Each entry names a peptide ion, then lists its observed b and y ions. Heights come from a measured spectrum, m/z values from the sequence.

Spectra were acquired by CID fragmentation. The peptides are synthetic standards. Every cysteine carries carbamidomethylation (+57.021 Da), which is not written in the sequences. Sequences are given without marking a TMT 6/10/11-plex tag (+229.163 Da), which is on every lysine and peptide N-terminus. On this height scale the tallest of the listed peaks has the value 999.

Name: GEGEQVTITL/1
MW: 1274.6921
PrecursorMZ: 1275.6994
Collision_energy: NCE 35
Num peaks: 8
416.234 50 b2+
473.256 20 b3+
602.298 210 b4+
730.357 470 b5+
829.425 629 b6+
930.473 719 b7+
1043.557 999 b8+
1144.605 589 b9+

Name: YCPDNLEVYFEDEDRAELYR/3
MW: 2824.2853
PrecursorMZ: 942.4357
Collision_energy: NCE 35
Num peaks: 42
338.182 26 y2+
393.234 128 b1+
404.227 999 y6++
451.266 384 y3+
461.741 179 y7++
526.262 794 y8++
553.264 307 b2+
580.309 154 y4+
583.775 307 y9++
648.297 128 y10++
650.317 77 b3+
651.346 307 y5+
721.831 51 y11++
765.344 768 b4+
803.363 256 y12++
807.447 666 y6+
852.897 845 y13++
879.387 307 b5+
917.418 359 y14++
922.474 128 y7+
973.960 128 y15++
992.471 230 b6+
1030.982 973 y16++
1051.517 154 y8+
1087.981 128 b15++
1088.495 205 y17++
1121.513 563 b7+
1123.499 154 b16++
1137.021 666 y18++
1166.544 51 y9+
1188.020 487 b17++
1217.037 359 y19++
1220.582 359 b8+
1244.562 359 b18++
1295.586 77 y10+
1326.094 819 b19++
1383.645 282 b9+
1442.655 51 y11+
1530.714 51 b10+
1659.756 128 b11+
1774.783 282 b12+
1903.826 51 b13+

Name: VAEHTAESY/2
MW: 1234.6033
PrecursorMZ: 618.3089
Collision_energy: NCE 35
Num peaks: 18
182.081 10 y1+
269.113 40 y2+
329.239 20 b1+
333.692 70 b4++
384.216 190 b5++
398.156 120 y3+
400.276 20 b2+
419.735 200 b6++
469.193 20 y4+
484.256 999 b7++
527.772 689 b8++
529.318 130 b3+
570.241 30 y5+
666.377 150 b4+
707.299 20 y6+
767.425 100 b5+
838.462 90 b6+
967.505 20 b7+

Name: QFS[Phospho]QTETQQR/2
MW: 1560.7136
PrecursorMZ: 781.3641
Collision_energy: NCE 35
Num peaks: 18
303.178 70 y2+
331.167 10 y5++
358.229 420 b1+
431.236 100 y3+
505.297 290 b2+
532.284 999 y4+
661.326 200 y5+
672.296 20 b3+
762.374 170 y6+
800.354 20 b4+
890.433 709 y7+
901.402 30 b5+
1030.444 240 b6+
1057.431 130 y8+
1131.492 20 b7+
1204.499 80 y9+
1259.551 40 b8+
1387.609 100 b9+

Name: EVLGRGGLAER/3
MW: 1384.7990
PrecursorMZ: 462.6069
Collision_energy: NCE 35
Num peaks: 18
175.119 250 y1+
304.162 10 y2+
359.213 110 b1+
375.199 80 y3+
392.748 190 b5++
408.228 20 y8++
421.258 20 b6++
449.769 30 b7++
458.281 30 b2+
488.283 20 y4+
506.311 110 b8++
514.304 150 y10++
541.830 370 b9++
545.304 50 y5+
571.365 110 b3+
602.326 220 y6+
606.351 999 b10++
628.387 50 b4+

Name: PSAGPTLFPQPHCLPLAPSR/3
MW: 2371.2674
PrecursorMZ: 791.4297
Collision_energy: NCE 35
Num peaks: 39
359.204 150 y3+
377.235 40 y7++
414.255 40 b2+
430.241 60 y4+
457.250 30 y8++
485.292 60 b3+
525.779 60 y9++
542.314 110 b4+
543.325 60 y5+
574.306 639 y10++
638.335 40 y11++
639.366 30 b5+
640.378 509 y6+
686.861 779 y12++
730.398 230 b12++
740.414 210 b6+
753.462 230 y7+
760.396 390 y13++
810.414 230 b13++
816.938 20 y14++
853.498 549 b7+
866.956 340 b14++
913.492 390 y8+
915.482 140 b15++
944.499 100 y17++
972.024 240 b16++
980.017 40 y18++
1000.567 999 b8+
1007.543 280 b17++
1023.533 20 y19++
1050.551 110 y9+
1056.069 20 b18++
1097.619 10 b9+
1099.585 110 b19++
1147.604 569 y10+
1225.678 390 b10+
1275.663 20 y11+
1372.715 200 y12+
1519.784 10 y13+

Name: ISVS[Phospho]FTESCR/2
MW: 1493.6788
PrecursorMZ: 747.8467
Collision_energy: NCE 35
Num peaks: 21
326.640 30 y5++
335.150 90 y2+
343.254 460 b1+
400.174 390 y6++
422.182 799 y3+
430.286 390 b2+
483.673 10 y7++
529.355 370 b3+
533.207 110 y8++
551.224 240 y4+
576.723 140 y9++
652.272 300 y5+
696.353 270 b4+
799.340 999 y6+
843.422 90 b5+
944.469 60 b6+
966.339 230 y7+
1065.407 90 y8+
1073.512 240 b7+
1152.439 350 y9+
1320.574 100 b9+

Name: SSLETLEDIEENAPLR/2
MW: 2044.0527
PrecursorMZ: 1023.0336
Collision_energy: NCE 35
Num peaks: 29
317.202 50 b1+
385.256 60 y3+
404.234 130 b2+
456.293 80 y4+
471.256 10 y8++
517.318 150 b3+
570.336 220 y5+
646.361 430 b4+
699.378 310 y6+
700.357 70 y12++
747.409 250 b5+
828.421 150 y7+
860.493 200 b6+
941.505 999 y8+
989.535 270 b7+
1056.532 300 y9+
1104.562 949 b8+
1185.575 310 y10+
1217.646 120 b9+
1298.659 180 y11+
1346.689 200 b10+
1399.706 420 y12+
1475.731 120 b11+
1528.749 150 y13+
1589.774 80 b12+
1641.833 70 y14+
1660.812 120 b13+
1728.865 80 y15+
1870.948 40 b15+